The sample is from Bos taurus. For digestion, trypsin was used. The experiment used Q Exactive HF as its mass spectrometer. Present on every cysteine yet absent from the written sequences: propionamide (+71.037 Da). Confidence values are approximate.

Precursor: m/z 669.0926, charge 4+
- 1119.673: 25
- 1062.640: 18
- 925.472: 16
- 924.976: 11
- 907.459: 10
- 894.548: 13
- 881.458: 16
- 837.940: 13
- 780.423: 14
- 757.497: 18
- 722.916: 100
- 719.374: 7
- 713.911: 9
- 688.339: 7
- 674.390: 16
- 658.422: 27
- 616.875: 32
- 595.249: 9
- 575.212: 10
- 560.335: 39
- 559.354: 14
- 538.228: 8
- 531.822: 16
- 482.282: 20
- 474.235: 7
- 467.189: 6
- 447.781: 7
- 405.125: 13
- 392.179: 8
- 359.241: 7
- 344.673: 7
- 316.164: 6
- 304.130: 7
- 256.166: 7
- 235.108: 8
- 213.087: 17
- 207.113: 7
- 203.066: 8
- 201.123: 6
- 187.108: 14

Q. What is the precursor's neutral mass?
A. The calculation (m/z − 1.00728) × 4 returns 2672.341 Da.

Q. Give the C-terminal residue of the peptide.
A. Arginine (R)

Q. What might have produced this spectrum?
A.
#1 VSFSYAGLSSDDPDLGPAHVVTVIAR, very strong

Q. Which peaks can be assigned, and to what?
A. y3 at 359.24, y5 at 559.35, y6 at 658.42, y7 at 757.50, y8 at 894.55, y8++ at 447.78, y10 at 1062.64, y10++ at 531.82, y11 at 1119.67, y11++ at 560.34, y12++ at 616.88, y13++ at 674.39, y14++ at 722.92, y14+++ at 482.28, y15++ at 780.42, y16++ at 837.94, y17++ at 881.46, y18++ at 924.98, b2 at 187.11, y14-H2O++ at 713.91, b3-H2O at 316.16, internal LS at 201.12, internal SD at 203.07, internal SF-CO at 207.11, internal DP at 213.09, internal SF at 235.11, internal SSDD at 405.13, y18++ iso1 at 925.47

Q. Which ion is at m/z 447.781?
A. mz=447.781; ion=y8++; description=the last 8 residues (HVVTVIAR), charge 2+

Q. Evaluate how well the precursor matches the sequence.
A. Using the theoretical m/z of 669.0934, one obtains an error of -1.2 ppm.

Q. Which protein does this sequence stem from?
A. Transmembrane protein 43 (TMEM43, A0AAA9S182), residues 283 to 308.